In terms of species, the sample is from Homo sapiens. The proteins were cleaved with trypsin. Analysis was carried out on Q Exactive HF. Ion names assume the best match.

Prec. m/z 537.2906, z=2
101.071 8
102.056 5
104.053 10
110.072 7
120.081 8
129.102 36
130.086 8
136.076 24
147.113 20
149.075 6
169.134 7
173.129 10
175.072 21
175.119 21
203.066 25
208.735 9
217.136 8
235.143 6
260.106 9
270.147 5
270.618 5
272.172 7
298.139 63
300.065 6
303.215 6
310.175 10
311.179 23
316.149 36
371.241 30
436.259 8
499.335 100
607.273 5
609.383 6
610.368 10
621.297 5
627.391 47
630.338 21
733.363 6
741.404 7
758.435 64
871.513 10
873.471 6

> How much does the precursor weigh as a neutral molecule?
The neutral mass is 1072.567 Da, from (m/z − 1.00728) × 2.

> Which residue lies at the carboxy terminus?
Lysine, symbol K.

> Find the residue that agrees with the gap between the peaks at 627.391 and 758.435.
A gap of 131.044 fits methionine (M), residue mass 131.040.

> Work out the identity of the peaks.
101.071 is imm Q, 104.053 is imm M, 129.102 is y1-18, 130.086 is y1-17, 147.113 is y1, 175.072 is a2, 203.066 is b2, 260.106 is internal MQ, 298.139 is b3-18, 303.215 is y2, 316.149 is b3, 436.259 is y7^2, 499.335 is y4, 610.368 is y5-17, 627.391 is y5, 741.404 is y6-17, 758.435 is y6, 871.513 is y7

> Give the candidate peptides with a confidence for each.
* DSLMQPVRK (very high, 99%)

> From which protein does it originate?
Vacuolar protein sorting-associated protein 4A (VPS4A, Q9UN37), residues 340 to 348.